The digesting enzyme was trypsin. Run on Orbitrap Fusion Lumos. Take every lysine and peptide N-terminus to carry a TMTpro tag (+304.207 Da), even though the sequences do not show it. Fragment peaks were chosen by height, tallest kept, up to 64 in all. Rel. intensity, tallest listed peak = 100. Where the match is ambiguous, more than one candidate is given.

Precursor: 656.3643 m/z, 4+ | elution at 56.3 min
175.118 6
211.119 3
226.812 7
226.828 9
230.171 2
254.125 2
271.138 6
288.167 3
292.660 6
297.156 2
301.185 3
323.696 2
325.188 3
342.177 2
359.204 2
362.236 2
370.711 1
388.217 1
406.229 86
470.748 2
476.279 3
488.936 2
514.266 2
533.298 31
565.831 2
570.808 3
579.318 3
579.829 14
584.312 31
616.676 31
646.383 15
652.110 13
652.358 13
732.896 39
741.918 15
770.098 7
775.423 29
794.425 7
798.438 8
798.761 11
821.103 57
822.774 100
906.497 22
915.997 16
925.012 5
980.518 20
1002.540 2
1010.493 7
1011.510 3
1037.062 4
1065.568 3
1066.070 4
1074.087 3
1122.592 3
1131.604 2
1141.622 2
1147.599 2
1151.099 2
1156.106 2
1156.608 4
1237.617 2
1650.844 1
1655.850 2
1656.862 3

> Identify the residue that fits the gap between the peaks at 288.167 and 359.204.
The match is alanine (A): gap 71.037, residue mass 71.037.

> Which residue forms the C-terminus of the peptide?
Arginine (R)

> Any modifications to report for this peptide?
Yes, the following: oxidation on P21.

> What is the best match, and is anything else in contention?
1) GNGIELGGRPINISEARPQAP[Oxidation]R [0.90]

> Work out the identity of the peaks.
175.12 y1; 271.14 y2-NH3; 288.17 y2; 292.66 y5++; 297.16 int(PQA); 325.19 int(PIN); 342.18 y3-NH3; 359.20 y3; 362.24 b1; 370.71 y6++; 406.23 y7++; 470.75 y8++; 476.28 b2; 488.94 y13+++; 514.27 y9++; 533.30 b3; 570.81 y10++; 579.83 b9++; 584.31 y5; 616.68 y17+++; 646.38 b4; 652.11 prec-NH3++++; 652.36 prec-NH3++++ 13C; 732.90 y13++; 741.92 b12++; 775.42 b5; 794.43 y7-NH3; 906.50 b15++; 916.00 y17-NH3++; 980.52 y18-NH3++; 1002.54 b8; 1010.49 y9-NH3; 1037.06 y19-NH3++; 1065.57 y20-NH3++; 1066.07 y20-NH3++ 13C; 1074.09 y20++; 1122.59 y10-H2O; 1141.62 b9-NH3; 1237.62 y11-NH3

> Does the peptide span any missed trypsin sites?
Count: 0.